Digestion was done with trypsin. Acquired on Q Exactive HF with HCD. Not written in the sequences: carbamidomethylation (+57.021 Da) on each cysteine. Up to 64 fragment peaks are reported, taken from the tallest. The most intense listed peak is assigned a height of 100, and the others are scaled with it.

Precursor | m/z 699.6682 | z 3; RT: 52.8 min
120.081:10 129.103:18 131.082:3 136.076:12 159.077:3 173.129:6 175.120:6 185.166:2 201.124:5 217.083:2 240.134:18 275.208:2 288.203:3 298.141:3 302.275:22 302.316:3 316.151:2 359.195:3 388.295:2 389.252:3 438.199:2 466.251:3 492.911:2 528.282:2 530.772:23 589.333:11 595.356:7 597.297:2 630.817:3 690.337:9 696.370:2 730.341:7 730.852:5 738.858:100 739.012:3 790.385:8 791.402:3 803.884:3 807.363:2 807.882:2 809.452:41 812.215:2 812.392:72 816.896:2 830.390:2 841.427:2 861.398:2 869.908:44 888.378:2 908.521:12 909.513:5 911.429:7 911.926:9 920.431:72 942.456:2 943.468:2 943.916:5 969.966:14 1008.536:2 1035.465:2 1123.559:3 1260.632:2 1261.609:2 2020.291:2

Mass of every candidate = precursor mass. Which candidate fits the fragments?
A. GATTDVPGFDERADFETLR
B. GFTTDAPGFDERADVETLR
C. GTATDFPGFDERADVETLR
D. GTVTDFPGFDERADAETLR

D, that is, GTVTDFPGFDERADAETLR. The counts of b and y ions that match are 3 for A, 3 for B, 5 for C and 14 for D.

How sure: secure
Interpreted peaks:
- y1, 175.120
- y2, 288.203
- y3, 389.252
- y5, 589.333
- y8++, 466.251
- y9++, 530.772
- y12++, 690.337
- y13++, 738.858
- y14++, 812.392
- y15++, 869.908
- y16++, 920.431
- y17++, 969.966
- b2, 159.077
- b4, 359.195
- y13-NH3++, 730.341
- y14-NH3++, 803.884
- y15-NH3++, 861.398
- y16-H2O++, 911.429
- y16-NH3++, 911.926
- b3-H2O, 240.134
- a2, 131.082
- internal TV-CO, 173.129
- internal TV, 201.124
- internal TD, 217.083
- internal VTD-H2O, 298.141
- internal VTD, 316.151
- immonium F, 120.081
Another precursor seems to contribute: LVRPEVDVM[Oxidation]CTAFHDNEETFLKK, 4+, precursor 699.34. Ions: y2 275.208, y3 388.295, b5 595.356, b7 809.452, b8 908.521, y8 1008.536, y9 1123.559, y10 1260.632